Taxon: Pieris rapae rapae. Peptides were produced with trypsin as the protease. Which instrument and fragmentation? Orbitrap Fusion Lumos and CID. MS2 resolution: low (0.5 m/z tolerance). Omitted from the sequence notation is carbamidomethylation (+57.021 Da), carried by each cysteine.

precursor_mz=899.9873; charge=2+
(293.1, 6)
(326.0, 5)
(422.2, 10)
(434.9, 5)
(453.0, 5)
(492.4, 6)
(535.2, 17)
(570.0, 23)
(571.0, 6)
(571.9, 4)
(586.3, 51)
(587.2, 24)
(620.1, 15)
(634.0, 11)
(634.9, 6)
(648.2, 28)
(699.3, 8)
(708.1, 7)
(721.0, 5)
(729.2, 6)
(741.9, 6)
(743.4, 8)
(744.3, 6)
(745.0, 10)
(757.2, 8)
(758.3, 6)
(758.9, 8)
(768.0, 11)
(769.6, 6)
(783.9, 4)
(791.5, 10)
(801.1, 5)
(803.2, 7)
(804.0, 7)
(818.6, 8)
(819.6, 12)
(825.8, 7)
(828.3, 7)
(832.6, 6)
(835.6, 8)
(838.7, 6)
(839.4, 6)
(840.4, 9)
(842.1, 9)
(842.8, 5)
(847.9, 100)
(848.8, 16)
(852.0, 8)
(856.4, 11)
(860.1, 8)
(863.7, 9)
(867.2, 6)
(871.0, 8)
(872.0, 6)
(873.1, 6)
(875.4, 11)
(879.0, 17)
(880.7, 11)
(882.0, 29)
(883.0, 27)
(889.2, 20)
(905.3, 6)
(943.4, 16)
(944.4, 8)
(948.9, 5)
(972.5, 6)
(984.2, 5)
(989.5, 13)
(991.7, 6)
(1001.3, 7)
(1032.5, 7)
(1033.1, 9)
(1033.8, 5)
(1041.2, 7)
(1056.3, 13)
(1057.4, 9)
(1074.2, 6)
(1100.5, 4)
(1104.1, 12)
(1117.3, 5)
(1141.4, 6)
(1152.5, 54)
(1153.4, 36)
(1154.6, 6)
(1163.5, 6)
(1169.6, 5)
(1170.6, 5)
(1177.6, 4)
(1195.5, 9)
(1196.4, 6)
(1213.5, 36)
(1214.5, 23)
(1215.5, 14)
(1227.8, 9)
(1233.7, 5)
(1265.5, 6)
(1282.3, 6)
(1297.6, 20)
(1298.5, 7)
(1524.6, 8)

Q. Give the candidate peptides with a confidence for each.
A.
* GPSFIQLIDELPSLNR | 99%

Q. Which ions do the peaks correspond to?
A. [(586.3, "y5"), (699.3, "y6"), (828.3, "y7"), (943.4, "y8"), (1169.6, "y10"), (1297.6, "y11"), (743.4, "b7"), (856.4, "b8"), (1100.5, "b10"), (1213.5, "b11"), (1152.5, "y10-NH3"), (839.4, "b8-NH3"), (1195.5, "b11-H2O"), (587.2, "y5 iso1"), (944.4, "y8 iso1"), (1153.4, "y10-NH3 iso1"), (1196.4, "b11-H2O iso1"), (1214.5, "b11 iso1"), (1298.5, "y11 iso1")]

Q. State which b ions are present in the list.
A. b7, b8, b10 and b11.